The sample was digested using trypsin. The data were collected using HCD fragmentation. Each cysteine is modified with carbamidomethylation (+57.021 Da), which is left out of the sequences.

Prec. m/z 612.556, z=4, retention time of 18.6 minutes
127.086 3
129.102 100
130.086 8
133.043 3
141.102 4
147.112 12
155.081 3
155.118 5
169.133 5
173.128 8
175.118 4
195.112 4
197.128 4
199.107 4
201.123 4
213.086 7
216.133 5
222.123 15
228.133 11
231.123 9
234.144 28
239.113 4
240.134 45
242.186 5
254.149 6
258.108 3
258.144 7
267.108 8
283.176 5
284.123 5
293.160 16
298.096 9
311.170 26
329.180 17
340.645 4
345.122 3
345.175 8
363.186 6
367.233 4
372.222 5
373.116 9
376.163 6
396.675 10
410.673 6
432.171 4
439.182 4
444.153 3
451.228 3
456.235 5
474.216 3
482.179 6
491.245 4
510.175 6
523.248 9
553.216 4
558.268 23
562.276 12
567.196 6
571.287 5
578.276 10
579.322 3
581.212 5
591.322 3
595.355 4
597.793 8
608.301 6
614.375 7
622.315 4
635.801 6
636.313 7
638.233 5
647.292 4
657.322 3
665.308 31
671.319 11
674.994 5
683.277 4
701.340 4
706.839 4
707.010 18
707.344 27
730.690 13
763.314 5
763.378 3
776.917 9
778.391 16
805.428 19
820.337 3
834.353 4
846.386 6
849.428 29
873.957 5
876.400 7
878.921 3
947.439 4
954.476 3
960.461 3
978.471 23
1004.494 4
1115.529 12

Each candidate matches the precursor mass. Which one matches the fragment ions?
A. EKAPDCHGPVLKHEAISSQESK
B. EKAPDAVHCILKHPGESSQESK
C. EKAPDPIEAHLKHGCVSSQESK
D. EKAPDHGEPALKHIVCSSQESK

The answer is A.

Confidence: 99%
Labelled peaks: 127.086 is GP-28 internal; 129.102 is y1-18; 130.086 is y1-17; 133.043 is immonium C(cam); 147.112 is y1; 155.081 is GP internal; 169.133 is PV-28 internal; 173.128 is IS-28 internal; 197.128 is PV internal; 201.123 is IS internal; 213.086 is PD internal; 216.133 is y2-18; 234.144 is y2; 239.113 is HE-28 internal; 240.134 is b2-18; 242.186 is LK internal; 254.149 is GPV internal; 258.108 is QE internal; 258.144 is b2; 267.108 is HE internal; 284.123 is APD internal; 298.096 is CH internal; 311.170 is b3-18; 329.180 is b3; 345.175 is y3-18; 363.186 is y3; 367.233 is GPVL internal; 373.116 is PDC internal; 410.673 is b7-18^2; 432.171 is SSQE internal; 439.182 is b8-18^2; 444.153 is APDC internal; 451.228 is HEAI internal; 474.216 is y4-17; 491.245 is y4; 510.175 is PDCH internal; 523.248 is b5-18; 558.268 is y10^2; 567.196 is PDCHG internal; 578.276 is y5; 608.301 is prec-17^4; 622.315 is y11^2; 636.313 is y17^3; 647.292 is y6-18; 665.308 is y6; 683.277 is b6-18; 707.010 is y19^3; 707.344 is y19^3 M+1; 730.690 is y20^3; 776.917 is y14^2; 778.391 is y7; 805.428 is y15^2; 820.337 is b7-18; 849.428 is y8; 873.957 is y16^2; 960.461 is y9-18; 978.471 is y9; 1115.529 is y10